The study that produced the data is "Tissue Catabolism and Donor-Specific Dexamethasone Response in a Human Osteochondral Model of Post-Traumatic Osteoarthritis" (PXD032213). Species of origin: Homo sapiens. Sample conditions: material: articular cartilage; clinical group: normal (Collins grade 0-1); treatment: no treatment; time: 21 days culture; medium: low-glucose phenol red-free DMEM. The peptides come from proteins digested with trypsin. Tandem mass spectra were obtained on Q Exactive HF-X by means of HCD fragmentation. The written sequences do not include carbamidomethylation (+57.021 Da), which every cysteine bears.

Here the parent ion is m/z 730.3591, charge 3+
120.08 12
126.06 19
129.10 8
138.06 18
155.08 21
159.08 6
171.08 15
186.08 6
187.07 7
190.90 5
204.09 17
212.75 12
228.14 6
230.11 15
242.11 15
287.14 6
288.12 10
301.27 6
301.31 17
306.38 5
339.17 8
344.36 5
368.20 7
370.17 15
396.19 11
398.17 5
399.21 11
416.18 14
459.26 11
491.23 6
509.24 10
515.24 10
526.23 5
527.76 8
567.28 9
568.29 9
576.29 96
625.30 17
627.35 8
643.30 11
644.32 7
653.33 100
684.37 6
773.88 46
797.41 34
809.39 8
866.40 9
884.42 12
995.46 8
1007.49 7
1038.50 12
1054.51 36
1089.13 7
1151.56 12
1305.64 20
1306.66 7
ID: GETGAVGAP(ox)GAPGPP(ox)GSP(ox)GPAGPTGK
Confidence in the match: likely, 70%
Identified fragments: 459.26 is y5, 627.35 is y7, 684.37 is y8, 797.41 is y9, 399.21 is y9(2+), 1054.51 is y12, 527.76 is y12(2+), 1151.56 is y13, 576.29 is y13(2+), 1305.64 is y15, 653.33 is y15(2+), 773.88 is y18(2+), 809.39 is y19(2+), 187.07 is b2, 288.12 is b3, 416.18 is b5, 515.24 is b6, 643.30 is b8, 884.42 is b11, 1038.50 is b13, 129.10 is y1-H2O, 567.28 is y13-H2O(2+), 644.32 is y15-H2O(2+), 398.17 is b5-H2O, 625.30 is b8-H2O, 866.40 is b11-H2O, 159.08 is a2, 155.08 is internal PG, 171.08 is internal P(ox)G, 228.14 is internal GAV, 230.11 is internal TGA, 242.11 is internal GAP(ox), 339.17 is internal P(ox)GAP, 396.19 is internal P(ox)GAPG, 509.24 is internal PGPP(ox)GS